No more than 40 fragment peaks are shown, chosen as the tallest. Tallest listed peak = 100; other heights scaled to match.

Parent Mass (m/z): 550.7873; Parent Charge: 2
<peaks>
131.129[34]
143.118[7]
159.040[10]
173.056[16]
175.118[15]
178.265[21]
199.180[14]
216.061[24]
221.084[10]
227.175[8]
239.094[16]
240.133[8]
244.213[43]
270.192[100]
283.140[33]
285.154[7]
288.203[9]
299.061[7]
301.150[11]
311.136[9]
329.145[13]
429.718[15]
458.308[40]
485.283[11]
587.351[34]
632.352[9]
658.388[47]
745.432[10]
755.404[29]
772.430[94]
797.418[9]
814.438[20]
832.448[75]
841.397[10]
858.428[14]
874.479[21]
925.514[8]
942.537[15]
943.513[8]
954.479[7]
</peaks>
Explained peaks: 175.118 (y1), 288.203 (y2), 458.308 (y4), 587.351 (y5), 658.388 (y6), 772.430 (y7), 942.537 (y9), 159.040 (b1), 216.061 (b2), 329.145 (b3), 270.192 (y2-H2O), 755.404 (y7-NH3), 925.514 (y9-NH3), 311.136 (b3-H2O), 301.150 (a3), 199.180 (internal-LL-CO), 227.175 (internal-LL), 285.154 (internal-GLN)
Interpretation: [+43.0058]-DGLNAEGLLR [strong]
Backbone bonds with an ion: 8 of 9; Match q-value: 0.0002; Protein match: Regucalcin (Rgn, Q64374); Position in protein: 265-274; Taxon: Mus musculus; Observed mass: 1099.560 Da; Residues the ladder does not order: G7-L8

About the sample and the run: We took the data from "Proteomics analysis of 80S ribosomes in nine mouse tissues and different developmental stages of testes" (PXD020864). Species of origin: Mus musculus. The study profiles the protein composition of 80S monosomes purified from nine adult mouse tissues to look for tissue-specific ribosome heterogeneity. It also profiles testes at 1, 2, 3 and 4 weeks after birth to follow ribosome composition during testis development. Experimental condition: material: liver; time: adult; extract: 80S ribosome (monosome) proteins. The proteins had been digested by trypsin. Tandem mass spectra were obtained on Orbitrap Fusion Lumos by means of HCD fragmentation.